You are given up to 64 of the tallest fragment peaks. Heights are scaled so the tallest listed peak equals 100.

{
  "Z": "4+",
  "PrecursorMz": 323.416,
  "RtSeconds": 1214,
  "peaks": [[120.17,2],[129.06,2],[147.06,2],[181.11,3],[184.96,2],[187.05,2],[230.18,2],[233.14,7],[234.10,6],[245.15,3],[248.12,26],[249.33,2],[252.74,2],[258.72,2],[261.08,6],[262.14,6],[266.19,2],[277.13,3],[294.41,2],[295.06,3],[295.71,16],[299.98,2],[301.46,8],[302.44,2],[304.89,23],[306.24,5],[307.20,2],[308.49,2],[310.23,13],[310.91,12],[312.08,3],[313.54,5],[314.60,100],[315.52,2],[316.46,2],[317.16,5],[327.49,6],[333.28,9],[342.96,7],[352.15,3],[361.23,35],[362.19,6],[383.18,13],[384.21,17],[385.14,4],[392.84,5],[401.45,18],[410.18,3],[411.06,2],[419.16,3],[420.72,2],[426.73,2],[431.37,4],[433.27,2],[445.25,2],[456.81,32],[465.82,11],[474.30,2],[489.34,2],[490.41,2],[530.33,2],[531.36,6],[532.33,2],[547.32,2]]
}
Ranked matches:
* ESHPHDVQITK | 0.99
Mods: none
Molecular formula: C55H87N17O19
Calculated monoisotopic mass: 1289.6364 Da
Share of listed intensity explained: 25%
Cleavages seen: 3 of 10
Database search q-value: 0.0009
Organism: Thermaerobacillus caldiproteolyticus
Precursor neutral mass: 1289.635 Da
Order not shown by the fragments: E1-Q8
Annotation: 147.06 [y1+], 248.12 [y2+], 310.91 [b8+++], 361.23 [y3+], 362.19 [y3+ M+1], 456.81 [b8-H2O++], 465.82 [b8++]

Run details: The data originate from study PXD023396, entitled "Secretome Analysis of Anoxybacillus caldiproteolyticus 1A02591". Derived from Thermaerobacillus caldiproteolyticus. The digestion used trypsin. For these measurements the instrument was LTQ Orbitrap Elite and fragmentation was done by CID. Low-resolution MS/MS; allow 0.5 m/z on fragment masses.